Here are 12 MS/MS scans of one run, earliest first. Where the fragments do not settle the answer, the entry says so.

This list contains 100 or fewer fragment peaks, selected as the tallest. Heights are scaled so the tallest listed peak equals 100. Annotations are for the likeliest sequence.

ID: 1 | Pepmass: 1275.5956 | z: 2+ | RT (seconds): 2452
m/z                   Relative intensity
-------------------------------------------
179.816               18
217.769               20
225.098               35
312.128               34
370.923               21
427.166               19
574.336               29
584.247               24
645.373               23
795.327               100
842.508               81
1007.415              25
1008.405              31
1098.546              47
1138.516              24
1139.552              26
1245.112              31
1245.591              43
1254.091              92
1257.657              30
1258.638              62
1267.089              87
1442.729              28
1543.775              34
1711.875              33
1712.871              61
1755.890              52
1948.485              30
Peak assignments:
ion	m/z
y12	1257.657
b2	225.098
b3	312.128
b8	795.327
b10	1007.415
Proposed sequence: SHSPSSPDPDTPSPVGDSRALQ[Deamidated]ASR at M+1 - 0.45; alternatively SHSPSSPDPDTPSPVGDSRALQASR at M+2 - 0.10
Either deamidation, or the instrument picked a heavier isotope.

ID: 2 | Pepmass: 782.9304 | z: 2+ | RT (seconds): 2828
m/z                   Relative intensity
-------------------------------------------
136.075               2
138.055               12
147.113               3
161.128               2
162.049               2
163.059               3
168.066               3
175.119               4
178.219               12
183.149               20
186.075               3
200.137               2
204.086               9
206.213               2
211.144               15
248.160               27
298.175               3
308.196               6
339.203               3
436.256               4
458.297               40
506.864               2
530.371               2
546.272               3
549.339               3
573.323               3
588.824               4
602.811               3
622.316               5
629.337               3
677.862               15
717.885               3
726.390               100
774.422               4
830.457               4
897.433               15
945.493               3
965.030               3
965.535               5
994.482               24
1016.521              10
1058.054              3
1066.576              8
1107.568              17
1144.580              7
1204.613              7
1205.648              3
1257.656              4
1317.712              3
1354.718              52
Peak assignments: none made
Proposed sequence: no peptide assigned

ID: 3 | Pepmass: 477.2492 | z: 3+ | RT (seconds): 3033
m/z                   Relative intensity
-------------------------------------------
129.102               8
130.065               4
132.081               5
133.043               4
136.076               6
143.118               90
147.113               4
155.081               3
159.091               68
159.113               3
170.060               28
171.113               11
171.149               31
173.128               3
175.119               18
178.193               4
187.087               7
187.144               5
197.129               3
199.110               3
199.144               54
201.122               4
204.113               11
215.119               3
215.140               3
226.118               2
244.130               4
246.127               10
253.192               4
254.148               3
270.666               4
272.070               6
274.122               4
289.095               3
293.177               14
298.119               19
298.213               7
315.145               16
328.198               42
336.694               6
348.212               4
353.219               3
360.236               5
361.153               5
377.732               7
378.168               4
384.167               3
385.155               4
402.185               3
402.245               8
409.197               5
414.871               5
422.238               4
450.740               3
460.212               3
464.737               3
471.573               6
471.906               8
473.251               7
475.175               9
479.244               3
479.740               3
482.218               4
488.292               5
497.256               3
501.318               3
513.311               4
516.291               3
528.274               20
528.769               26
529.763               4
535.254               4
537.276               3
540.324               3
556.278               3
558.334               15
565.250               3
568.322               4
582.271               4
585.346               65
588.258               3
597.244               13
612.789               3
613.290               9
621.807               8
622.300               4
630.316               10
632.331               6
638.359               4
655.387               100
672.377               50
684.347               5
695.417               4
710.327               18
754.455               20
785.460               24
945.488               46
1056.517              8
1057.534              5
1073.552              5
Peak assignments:
ion	m/z
y1	175.119
y2	360.236
y3	488.292
y4	585.346
y4^2	293.177
y5	672.377
y5^2	336.694
y6	785.460
y7	945.488
y7^2	473.251
y8	1073.552
y8^2	537.276
y9^2	630.316
b2	171.113
y4-17	568.322
y7-17^2	464.737
y8-17	1056.517
y8-18^2	528.274
y8-17^2	528.769
y9-17^2	621.807
a2	143.118
parent-17^3	471.573
int LS-28	173.128
int LS	201.122
int PQ	226.118
int C[Carbamidomethyl]L-28	246.127
int C[Carbamidomethyl]L	274.122
int QC[Carbamidomethyl]	289.095
int WQ	315.145
int C[Carbamidomethyl]LS	361.153
int WQC[Carbamidomethyl]	475.175
int IWQC[Carbamidomethyl]	588.258
imm. C(cam)	133.043
imm. W	159.091
parent-17^3+i	471.906
Proposed sequence: GIWQC[Carbamidomethyl]LSPQK[Carbamidomethyl]R - 0.90

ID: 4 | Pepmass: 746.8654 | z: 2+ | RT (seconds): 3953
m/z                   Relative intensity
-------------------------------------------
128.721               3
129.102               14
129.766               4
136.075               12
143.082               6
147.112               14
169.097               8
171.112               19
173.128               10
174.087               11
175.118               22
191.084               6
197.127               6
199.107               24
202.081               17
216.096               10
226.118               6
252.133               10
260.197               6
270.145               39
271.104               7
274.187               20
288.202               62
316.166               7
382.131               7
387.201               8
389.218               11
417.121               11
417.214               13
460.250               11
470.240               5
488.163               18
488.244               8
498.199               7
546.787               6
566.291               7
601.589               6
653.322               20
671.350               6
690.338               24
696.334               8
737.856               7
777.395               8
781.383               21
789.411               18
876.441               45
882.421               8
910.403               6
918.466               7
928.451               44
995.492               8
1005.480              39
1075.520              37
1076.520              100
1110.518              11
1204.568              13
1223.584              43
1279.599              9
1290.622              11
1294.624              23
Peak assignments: none made
Proposed sequence: unidentified

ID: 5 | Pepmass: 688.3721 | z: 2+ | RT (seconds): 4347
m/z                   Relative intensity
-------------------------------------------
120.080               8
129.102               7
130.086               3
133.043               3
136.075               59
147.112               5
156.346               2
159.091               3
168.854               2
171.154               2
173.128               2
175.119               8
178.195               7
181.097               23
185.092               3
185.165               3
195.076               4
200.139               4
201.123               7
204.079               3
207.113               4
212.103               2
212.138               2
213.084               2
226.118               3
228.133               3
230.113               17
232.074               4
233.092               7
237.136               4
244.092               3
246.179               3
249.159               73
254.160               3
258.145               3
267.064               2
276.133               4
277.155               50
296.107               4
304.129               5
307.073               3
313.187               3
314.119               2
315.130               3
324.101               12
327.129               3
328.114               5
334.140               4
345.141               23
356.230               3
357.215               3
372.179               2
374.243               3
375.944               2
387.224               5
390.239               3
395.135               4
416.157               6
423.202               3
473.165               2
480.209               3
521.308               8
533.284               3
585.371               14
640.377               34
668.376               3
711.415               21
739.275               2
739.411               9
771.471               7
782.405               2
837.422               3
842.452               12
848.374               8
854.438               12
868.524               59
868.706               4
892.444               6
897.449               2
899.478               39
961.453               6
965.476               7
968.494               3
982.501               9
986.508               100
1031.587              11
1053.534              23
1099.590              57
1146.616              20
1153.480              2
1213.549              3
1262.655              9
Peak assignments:
ion	m/z
y4	387.224
y6	640.377
y7	711.415
y8	842.452
y9	899.478
y10	986.508
y11	1099.590
y12	1262.655
b2	277.155
b3	390.239
y10-18	968.494
a2	249.159
int IS-28	173.128
int PS	185.092
int IS	201.123
int PR	254.160
int ISG	258.145
imm. Y	136.075
Proposed sequence: IYISGMAPRPSLA - 0.99

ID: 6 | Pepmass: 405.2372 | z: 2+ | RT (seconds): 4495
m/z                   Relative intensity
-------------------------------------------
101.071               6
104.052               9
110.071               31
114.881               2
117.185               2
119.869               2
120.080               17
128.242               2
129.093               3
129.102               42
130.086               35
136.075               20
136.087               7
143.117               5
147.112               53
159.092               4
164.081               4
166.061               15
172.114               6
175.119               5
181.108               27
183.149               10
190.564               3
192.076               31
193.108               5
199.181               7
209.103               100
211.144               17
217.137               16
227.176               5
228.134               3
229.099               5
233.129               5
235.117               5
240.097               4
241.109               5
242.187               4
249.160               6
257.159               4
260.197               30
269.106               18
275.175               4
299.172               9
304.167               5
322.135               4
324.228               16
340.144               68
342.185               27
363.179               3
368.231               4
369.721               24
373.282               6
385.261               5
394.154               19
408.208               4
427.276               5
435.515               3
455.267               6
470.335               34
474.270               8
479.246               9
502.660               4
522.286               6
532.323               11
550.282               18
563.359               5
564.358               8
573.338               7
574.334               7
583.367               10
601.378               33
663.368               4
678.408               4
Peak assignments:
ion	m/z
y1	147.112
y2	260.197
y3	373.282
y4	470.335
y5	601.378
y6^2	369.721
b2	209.103
b3	340.144
b5	550.282
b6	663.368
y1-18	129.102
y1-17	130.086
y2-18	242.187
b3-18	322.135
a2	181.108
a5	522.286
int PL-28	183.149
int LL-28	199.181
int PL	211.144
int LL	227.176
int HM	269.106
int PLL	324.228
int MPL	342.185
int MPLL	455.267
int HMPL	479.246
imm. M	104.052
imm. H	110.071
Proposed sequence: AHMPLLK - 0.99

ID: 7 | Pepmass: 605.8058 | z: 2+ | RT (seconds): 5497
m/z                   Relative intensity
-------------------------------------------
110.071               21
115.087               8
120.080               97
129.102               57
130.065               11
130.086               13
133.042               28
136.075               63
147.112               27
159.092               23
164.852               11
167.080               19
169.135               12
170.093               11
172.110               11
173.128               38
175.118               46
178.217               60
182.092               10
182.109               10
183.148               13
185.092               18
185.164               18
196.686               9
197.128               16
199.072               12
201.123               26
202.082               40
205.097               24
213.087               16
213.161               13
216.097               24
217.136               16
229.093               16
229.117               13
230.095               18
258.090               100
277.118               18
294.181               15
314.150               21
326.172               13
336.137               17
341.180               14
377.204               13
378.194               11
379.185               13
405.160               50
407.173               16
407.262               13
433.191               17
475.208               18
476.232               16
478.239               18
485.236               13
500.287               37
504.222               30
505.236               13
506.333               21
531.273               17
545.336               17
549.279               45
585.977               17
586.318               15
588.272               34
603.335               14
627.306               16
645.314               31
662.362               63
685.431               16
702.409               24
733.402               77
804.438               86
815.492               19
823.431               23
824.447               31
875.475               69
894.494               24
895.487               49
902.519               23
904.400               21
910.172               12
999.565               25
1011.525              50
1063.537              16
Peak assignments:
ion	m/z
y4	478.239
y5	549.279
y6	662.362
y7	733.402
y8	804.438
y9	875.475
y11	1063.537
b2	205.097
b3	336.137
b4	407.173
y1-17	172.110
y5-18	531.273
imm. F	120.080
Proposed sequence: FGMAAALAGTMR[Methyl] - 0.50

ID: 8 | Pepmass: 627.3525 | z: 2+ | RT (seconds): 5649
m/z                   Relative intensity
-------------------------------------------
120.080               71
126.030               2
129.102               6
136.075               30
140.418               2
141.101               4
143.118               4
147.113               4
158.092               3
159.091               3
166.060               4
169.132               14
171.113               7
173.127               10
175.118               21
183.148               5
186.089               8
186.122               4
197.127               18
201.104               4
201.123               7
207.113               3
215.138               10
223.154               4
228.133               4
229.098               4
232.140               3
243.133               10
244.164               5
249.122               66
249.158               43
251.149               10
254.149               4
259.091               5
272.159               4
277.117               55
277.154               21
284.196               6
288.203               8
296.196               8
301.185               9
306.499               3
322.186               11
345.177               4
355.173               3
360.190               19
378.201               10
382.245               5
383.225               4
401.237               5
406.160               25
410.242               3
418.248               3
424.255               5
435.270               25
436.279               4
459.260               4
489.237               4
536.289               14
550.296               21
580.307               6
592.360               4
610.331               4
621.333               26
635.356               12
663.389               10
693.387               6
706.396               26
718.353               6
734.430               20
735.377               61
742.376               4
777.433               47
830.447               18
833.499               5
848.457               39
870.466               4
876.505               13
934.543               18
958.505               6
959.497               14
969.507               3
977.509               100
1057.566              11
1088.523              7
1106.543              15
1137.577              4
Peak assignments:
ion	m/z
y1	175.118
y2	288.203
y4	580.307
y5	693.387
y6	830.447
y7	958.505
y8	1057.566
b2	197.127
b3	296.196
b4	424.255
y1-17	158.092
b5-18^2	272.159
a2	169.132
imm. Y	136.075
Proposed sequence: PVVQHIYELR - 0.90

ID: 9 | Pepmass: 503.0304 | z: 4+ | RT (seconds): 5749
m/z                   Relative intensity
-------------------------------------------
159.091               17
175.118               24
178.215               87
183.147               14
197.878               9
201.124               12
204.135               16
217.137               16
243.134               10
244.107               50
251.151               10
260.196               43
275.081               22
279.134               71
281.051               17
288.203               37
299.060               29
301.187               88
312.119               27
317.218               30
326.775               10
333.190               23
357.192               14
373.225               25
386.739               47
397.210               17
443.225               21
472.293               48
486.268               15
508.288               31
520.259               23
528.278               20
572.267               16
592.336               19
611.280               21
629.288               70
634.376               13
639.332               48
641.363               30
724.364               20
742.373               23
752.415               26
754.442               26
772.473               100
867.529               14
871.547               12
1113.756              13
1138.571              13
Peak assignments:
ion	m/z
y2	204.135
y3	301.187
y7	772.473
y7^2	386.739
y8	871.547
y12^2	634.376
b4	443.225
b5	572.267
b6	629.288
b7	742.373
b10^2	520.259
b11	1138.571
b6-18	611.280
b7-18	724.364
int PFK	373.225
int LSD[Dehydrated]V	397.210
int VPFK	472.293
Proposed sequence: KAQDEGLLSD[Dehydrated]VVPFKVPGK - 0.50; alternatively KAQDEGLLS[Dehydrated]DVVPFKVPGK - 0.35
The fragments leave the site open.

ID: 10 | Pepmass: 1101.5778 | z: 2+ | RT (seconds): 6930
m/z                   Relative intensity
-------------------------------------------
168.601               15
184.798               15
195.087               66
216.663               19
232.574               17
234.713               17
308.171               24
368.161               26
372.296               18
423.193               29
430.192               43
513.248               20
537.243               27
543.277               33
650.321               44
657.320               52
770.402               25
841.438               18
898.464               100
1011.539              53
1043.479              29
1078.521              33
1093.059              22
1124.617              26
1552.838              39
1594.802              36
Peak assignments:
ion	m/z
y4	430.192
y5	543.277
y6	657.320
y7	770.402
y8	841.438
y9	898.464
y10	1011.539
y11	1124.617
y15	1552.838
b2	195.087
b3	308.171
b4	423.193
b5	537.243
b6	650.321
b10	1078.521
parent-17^2	1093.059
Proposed sequence: GHLDNISNNLLIGAINIEN[Ammonia-loss]GK - 0.70

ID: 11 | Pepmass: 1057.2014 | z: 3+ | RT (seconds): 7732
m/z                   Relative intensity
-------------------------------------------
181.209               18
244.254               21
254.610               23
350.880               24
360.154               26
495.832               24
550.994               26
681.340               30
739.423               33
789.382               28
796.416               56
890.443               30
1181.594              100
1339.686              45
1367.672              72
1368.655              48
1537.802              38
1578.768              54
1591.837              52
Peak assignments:
ion	m/z
y15	1591.837
y15^2	796.416
b6	739.423
b10	1181.594
b11	1367.672
b13	1578.768
a11	1339.686
Proposed sequence: RVLPC[Carbamidomethyl]IPSEEWPNPPTLQEAGLSHTEVL - 0.60

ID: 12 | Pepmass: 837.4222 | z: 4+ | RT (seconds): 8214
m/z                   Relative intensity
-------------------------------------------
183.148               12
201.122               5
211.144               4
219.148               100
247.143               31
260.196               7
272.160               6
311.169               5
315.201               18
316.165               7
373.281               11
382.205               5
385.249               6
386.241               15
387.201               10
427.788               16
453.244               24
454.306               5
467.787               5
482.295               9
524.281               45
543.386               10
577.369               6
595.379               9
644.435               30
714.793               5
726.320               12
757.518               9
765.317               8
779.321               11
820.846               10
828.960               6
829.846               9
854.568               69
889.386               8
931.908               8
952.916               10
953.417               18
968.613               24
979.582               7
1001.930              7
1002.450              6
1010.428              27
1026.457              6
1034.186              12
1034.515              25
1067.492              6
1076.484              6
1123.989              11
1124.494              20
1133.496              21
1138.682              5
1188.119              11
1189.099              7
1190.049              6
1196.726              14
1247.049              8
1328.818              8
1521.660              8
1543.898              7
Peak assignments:
ion	m/z
y2	260.196
y3	373.281
y5	543.386
y6	644.435
y7	757.518
y8	854.568
y8^2	427.788
y9	968.613
y11	1196.726
y14	1543.898
y21^2	1188.119
y28^3	1034.186
b2	247.143
b17^2	952.916
b18^2	1026.457
b20^2	1133.496
b21^2	1190.049
b22^2	1247.049
b3-18	316.165
b4-18	387.201
b20-18^2	1124.494
a2	219.148
int PL-28	183.148
int PL	211.144
int SAI	272.160
int PLTGI	482.295
int PLTGII	595.379
b17^2+i	953.417
y28^3+i	1034.515
Proposed sequence: FVSAIEGMHPNQED[Dehydrated]HETFVDINPLTGIILK - 0.35; alternatively FVSAIEGMHPNQE[Dehydrated]DHETFVDINPLTGIILK - 0.15; alternatively FVSAIEGMHPNQEDHE[Dehydrated]TFVDINPLTGIILK - 0.15; alternatively FVSAIEGMHPNQEDHET[Dehydrated]FVDINPLTGIILK - 0.15
The fragments leave the site open.

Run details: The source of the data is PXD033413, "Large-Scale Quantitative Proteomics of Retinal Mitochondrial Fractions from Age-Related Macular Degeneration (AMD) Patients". Origin (species): Homo sapiens. The sample: material: retinal pigment epithelium, organelle-enriched fraction; clinical group: early AMD (Minnesota Grading System stage 2). Enzymatic digestion was performed using trypsin. What were the spectra measured on? Orbitrap Fusion Lumos.